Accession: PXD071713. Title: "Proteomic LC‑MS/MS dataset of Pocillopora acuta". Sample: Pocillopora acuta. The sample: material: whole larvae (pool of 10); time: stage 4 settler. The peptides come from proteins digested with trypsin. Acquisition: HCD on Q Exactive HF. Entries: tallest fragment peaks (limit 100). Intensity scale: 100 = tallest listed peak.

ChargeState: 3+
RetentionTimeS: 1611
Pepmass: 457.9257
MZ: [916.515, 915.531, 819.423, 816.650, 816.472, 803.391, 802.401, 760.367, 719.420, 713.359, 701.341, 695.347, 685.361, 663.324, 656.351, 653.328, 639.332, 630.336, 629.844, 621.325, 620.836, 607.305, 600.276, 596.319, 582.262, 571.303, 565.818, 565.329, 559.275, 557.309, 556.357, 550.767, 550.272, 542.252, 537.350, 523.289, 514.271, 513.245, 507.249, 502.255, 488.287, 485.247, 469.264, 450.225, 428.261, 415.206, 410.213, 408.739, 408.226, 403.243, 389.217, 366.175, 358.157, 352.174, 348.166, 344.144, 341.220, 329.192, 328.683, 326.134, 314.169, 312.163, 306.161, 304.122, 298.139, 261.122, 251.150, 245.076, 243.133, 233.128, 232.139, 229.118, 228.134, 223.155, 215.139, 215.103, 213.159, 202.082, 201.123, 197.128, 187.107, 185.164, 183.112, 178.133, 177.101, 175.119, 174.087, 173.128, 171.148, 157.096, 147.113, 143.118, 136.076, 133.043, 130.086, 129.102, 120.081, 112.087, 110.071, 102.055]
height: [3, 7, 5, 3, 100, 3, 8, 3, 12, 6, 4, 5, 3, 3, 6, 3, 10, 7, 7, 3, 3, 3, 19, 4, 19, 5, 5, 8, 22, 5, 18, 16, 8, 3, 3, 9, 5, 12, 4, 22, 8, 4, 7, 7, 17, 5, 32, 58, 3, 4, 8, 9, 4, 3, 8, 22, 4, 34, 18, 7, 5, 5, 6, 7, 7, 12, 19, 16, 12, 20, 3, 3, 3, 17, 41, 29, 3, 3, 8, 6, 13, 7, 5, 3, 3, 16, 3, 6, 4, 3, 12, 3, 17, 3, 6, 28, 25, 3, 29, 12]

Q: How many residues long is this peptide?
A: It has 12 residues.

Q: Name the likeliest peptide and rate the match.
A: LEDVVPYKVPGR, very strong

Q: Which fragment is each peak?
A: y1 at 175.119, y2 at 232.139, y3 at 329.192, y4 at 428.261, y5 at 556.357, y6 at 719.420, y7 at 816.472, y7++ at 408.739, y8 at 915.531, y11++ at 629.844, b2 at 243.133, b3 at 358.157, y3-NH3 at 312.163, y11-H2O++ at 620.836, y11-NH3++ at 621.325, a2 at 215.139, int. DVV at 314.169, int. EDV-H2O at 326.134, int. EDV at 344.144, int. PYK at 389.217, int. VPYK at 488.287, imm. E at 102.055, imm. R-NH3 at 112.087, imm. Y at 136.076
Likely co-fragmented peptide: HIDFSLNSPYGGGRPGR [z=4] - b2 at 251.150, b3 at 366.175, b4 at 513.245, b5 at 600.276, b6 at 713.359, y8 at 819.423